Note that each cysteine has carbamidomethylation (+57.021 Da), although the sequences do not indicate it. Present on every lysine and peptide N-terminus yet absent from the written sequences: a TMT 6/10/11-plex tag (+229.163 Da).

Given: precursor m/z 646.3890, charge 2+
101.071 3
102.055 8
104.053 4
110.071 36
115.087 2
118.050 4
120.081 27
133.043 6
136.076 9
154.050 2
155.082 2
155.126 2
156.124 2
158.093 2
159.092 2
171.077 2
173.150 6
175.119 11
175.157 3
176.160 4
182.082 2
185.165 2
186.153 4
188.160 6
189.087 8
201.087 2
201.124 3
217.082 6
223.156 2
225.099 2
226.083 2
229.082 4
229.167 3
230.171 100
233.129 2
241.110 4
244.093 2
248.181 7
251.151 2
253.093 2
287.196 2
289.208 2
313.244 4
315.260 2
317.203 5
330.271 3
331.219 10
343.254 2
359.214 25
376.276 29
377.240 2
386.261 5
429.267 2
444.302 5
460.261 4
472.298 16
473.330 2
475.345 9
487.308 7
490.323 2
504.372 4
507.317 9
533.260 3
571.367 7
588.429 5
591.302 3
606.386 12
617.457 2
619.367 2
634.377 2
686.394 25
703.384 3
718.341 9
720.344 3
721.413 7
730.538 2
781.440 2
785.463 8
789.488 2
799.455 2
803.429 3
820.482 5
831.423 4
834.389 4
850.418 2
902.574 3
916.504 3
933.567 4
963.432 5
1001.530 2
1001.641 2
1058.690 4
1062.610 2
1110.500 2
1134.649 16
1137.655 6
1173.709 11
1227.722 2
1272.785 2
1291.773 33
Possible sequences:
1) ELVDVMK (confidence 99%)
Modifications: only the fixed ones
Elemental formula: C52[13C]8H104N10[15N]2O16S
Monoisotopic mass: 1290.7623 Da
Precursor error: +0.9 ppm
Bond coverage: 6 of 6
Protein match: Inositol 1,4,5-trisphosphate-gated calcium channel ITPR2 (ITPR2, Q14571)
Location: 2072-2078
Taxon: Homo sapiens
Neutral mass: 1290.763 Da
Marked peaks: intact tag = 230.171, p = 1291.773, y1 = 376.276, b1 = 359.214, b4 = 686.394, b2 = 472.298, y3 = 606.386, a1 = 331.219, y2 = 507.317, immonium E = 102.055, b5 = 785.463, y4 = 721.413, b3 = 571.367, a2 = 444.302, y5 = 820.482, y6 = 933.567, immonium M = 104.053, b6 = 916.504

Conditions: Species: Homo sapiens. Enzyme used for proteolysis: trypsin. Measurements were performed with Q Exactive HF-X as the instrument. Peaks come from MaxQuant's processed lists, in which most multiply charged fragments are given as 1+.